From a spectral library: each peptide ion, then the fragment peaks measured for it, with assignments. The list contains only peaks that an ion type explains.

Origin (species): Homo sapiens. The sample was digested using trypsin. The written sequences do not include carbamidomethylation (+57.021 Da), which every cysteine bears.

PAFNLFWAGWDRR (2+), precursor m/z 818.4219
[141.098,112] <a_2>
[157.104,56] <y_1-H2O>
[175.112,245] <y_1>
[262.114,77] <int(FN)>
[316.159,177] <b_3>
[331.213,999] <y_2>
[402.214,79] <a_4>
[412.193,95] <b_4-H2O>
[429.222,73] <y_3-NH3>
[430.199,276] <b_4>
[515.300,134] <a_5>
[526.254,92] <b_5-NH3>
[543.288,212] <b_5>
[603.823,67] <y_9(2+)>
[615.318,58] <y_4-NH3>
[672.321,312] <y_5-NH3>
[690.330,175] <b_6>
[734.382,135] <y_11(2+)>
[743.343,176] <y_6-NH3>
[760.355,110] <y_6>
[809.435,433] <p-H2O(2+)>
[929.478,124] <b_8-H2O>
[946.482,63] <y_7>
[1076.534,175] <y_8-NH3>
[1093.569,58] <y_8>
[1303.656,56] <y_10-NH3>
Confidence: near certain